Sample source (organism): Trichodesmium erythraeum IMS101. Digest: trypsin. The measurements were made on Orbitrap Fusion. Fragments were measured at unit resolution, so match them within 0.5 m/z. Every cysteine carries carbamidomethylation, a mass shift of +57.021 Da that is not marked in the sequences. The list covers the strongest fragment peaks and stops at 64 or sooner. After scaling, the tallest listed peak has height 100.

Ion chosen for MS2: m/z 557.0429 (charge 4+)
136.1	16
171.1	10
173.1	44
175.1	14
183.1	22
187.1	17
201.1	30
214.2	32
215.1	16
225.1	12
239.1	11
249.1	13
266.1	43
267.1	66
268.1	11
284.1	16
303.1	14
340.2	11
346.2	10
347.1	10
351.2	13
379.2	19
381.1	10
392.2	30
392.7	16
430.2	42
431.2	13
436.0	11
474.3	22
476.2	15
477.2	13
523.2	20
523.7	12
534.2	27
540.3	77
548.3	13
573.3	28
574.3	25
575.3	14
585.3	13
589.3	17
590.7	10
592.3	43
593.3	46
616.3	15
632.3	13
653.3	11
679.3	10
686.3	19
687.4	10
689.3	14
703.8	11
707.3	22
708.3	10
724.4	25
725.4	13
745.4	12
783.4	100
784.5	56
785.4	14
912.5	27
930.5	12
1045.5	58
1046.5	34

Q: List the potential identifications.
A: HEPIDPIAGHIPGAINYPWK (near certain, 99%)

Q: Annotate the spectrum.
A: 267.1 b2; 1045.5 y9; 593.3 y4; 592.3 b5; 430.2 y3; 1046.5 y9 iso1; 534.2 b10^2; 707.3 y5; 523.2 y9^2; 136.1 imm. Y; 689.3 b6; 249.1 b2-18; 431.2 y3 iso1; 930.5 b9; 239.1 a2 or b4^2; 708.3 y5 iso1; 590.7 b11^2

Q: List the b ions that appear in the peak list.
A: b2, b5, b6, b9, b10 and b11.

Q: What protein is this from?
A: 3-mercaptopyruvate sulfurtransferase (Tery_0556, Q118S0), residues 188 to 207.

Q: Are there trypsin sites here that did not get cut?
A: Zero missed sites.